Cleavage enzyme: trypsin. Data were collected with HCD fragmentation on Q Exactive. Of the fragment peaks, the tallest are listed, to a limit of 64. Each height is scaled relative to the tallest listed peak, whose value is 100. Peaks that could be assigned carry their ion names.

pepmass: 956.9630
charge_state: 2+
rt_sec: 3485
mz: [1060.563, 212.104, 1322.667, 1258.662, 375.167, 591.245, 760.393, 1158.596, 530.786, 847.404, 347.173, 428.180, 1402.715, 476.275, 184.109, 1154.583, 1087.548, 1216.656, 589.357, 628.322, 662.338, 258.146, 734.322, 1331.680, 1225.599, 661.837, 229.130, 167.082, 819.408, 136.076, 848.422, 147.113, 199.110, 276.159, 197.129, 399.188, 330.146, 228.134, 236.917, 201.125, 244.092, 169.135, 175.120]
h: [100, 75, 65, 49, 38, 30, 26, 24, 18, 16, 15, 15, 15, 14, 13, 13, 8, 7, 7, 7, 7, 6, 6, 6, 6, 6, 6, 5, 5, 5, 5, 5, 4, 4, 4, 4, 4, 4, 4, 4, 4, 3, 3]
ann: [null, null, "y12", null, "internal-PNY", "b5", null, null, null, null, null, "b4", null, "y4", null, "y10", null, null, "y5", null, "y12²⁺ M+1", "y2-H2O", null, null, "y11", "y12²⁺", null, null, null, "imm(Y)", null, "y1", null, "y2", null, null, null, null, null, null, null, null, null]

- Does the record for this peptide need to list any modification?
  Yes, namely oxidation on M10.

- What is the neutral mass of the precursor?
  1911.911 Da, found by subtracting 1.00728 from the m/z and multiplying the difference by 2.

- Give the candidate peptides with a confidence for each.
  TDPNYPAGFM[+15.9949]DVISIEK
Conf.: 0.99